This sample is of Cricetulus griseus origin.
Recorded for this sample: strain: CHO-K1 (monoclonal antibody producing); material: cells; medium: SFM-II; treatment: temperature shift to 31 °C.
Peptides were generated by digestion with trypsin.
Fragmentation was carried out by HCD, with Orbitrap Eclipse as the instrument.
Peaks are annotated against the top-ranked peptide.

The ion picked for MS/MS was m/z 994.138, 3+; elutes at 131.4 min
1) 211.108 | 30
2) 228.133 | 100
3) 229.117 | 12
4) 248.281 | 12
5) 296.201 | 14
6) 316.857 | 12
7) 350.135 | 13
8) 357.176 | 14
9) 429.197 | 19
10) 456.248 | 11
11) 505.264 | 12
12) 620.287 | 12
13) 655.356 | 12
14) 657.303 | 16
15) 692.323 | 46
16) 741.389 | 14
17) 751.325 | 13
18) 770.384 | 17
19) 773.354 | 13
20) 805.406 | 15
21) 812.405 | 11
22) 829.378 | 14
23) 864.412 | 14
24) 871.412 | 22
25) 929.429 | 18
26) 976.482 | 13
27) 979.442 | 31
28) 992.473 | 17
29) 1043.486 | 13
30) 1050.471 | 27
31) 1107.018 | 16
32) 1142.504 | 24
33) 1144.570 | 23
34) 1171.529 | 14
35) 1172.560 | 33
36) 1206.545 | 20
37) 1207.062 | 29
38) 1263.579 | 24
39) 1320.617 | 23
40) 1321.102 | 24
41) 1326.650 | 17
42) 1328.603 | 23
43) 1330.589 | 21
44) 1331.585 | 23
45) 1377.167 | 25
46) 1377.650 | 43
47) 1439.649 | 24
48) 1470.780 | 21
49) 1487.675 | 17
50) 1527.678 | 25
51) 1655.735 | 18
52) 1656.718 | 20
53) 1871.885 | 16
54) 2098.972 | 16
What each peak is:
b2-NH3+ 211.11
b2+ 228.13
internal QLD 357.18
internal DLAE 429.20
b4+ 456.25
y4+ 505.26
y5+ 620.29
y6+ 751.33
y7+ 864.41
y8+ 979.44
y17++ 992.47
y9+ 1142.50
y21++ 1206.55
y23++ 1320.62
y10+ 1328.60
y24++ 1377.17
y12+ 1527.68
y14+ 1655.74
y18+ 2098.97
Ranking:
  VQLDLAEIDLSQGAAQWYDLMDDKDK (almost certain, 99%)
Modifications: none
Calculated monoisotopic mass: 2979.4172 Da
Bond coverage: 15 of 25
Protein match: Extended synaptotagmin-1 (Esyt1, A0A8C2MCB3)
Location: 1064-1089
Protein's organism: Cricetulus griseus
Observed mass: 2979.392 Da
Residues the ladder does not order: V1-Q2, A6-I8, L10-Q12, G13-A14, A15-Q16, D23-K26